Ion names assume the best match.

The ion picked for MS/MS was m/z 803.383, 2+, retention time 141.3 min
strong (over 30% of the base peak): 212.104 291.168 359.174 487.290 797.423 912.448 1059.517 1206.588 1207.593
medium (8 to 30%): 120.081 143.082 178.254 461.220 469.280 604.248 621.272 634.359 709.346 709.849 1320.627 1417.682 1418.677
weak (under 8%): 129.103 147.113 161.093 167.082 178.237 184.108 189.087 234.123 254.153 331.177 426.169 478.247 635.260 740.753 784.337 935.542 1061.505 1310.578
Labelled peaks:
120.081,imm F
129.103,y1-H2O+
147.113,y1+
161.093,a2+
184.108,PN-CO internal
189.087,b2+
212.104,PN internal
254.153,PVG internal
291.168,y3+
359.174,PNF internal
426.169,FDY internal
469.280,y5-H2O+
487.290,y5+
621.272,PNFFD internal
634.359,y6+
709.346,y12++
709.849,y12++ M+1
784.337,PNFFDY internal
797.423,y7+
912.448,y8+
1059.517,y9+
1206.588,y10+
1207.593,y10+ M+1
1320.627,y11+
1417.682,y12+
1418.677,y12+ M+1
Possible identities:
1) STPNFFDYFPVGSK - 0.99
Formula: C77H104N16O22 | Precursor neutral mass: 1604.751 Da

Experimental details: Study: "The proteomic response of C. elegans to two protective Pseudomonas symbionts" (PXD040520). Origin (species): Caenorhabditis elegans. Peptides were produced with trypsin as the protease. Acquisition: HCD on Orbitrap Fusion Lumos.